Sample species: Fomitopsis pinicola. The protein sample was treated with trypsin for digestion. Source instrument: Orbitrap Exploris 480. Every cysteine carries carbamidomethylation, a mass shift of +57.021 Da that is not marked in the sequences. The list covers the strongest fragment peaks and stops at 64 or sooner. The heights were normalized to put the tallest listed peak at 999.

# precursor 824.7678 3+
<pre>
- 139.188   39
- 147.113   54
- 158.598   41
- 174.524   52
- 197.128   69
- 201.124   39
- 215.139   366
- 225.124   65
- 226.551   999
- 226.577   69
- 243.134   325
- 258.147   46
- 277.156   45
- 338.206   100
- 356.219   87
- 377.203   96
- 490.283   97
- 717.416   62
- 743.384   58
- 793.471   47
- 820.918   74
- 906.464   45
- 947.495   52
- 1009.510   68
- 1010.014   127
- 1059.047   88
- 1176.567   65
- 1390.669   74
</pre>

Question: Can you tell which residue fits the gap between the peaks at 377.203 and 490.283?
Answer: Here the gap is 113.080, a match for leucine or isoleucine (L/I) with its residue mass of 113.084.

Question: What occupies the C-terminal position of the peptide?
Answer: Lysine, K.

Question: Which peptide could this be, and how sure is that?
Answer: ELLVYLTHLDVNDTENILTEK - 99%

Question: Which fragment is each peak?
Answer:
m/z 147.113: y1
m/z 377.203: y3
m/z 490.283: y4
m/z 717.416: y6
m/z 947.495: y8
m/z 1176.567: y10
m/z 1390.669: y12
m/z 820.918: y14++
m/z 1009.510: y17++
m/z 1059.047: y18++
m/z 243.134: b2
m/z 356.219: b3
m/z 258.147: y2-H2O
m/z 743.384: y13-H2O++
m/z 225.124: b2-H2O
m/z 338.206: b3-H2O
m/z 215.139: a2
m/z 277.156: int(YL)
m/z 1010.014: y17++ M+1

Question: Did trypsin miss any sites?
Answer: Zero.

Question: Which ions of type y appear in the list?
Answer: y1, y3, y4, y6, y8, y10, y12, y14, y17 and y18.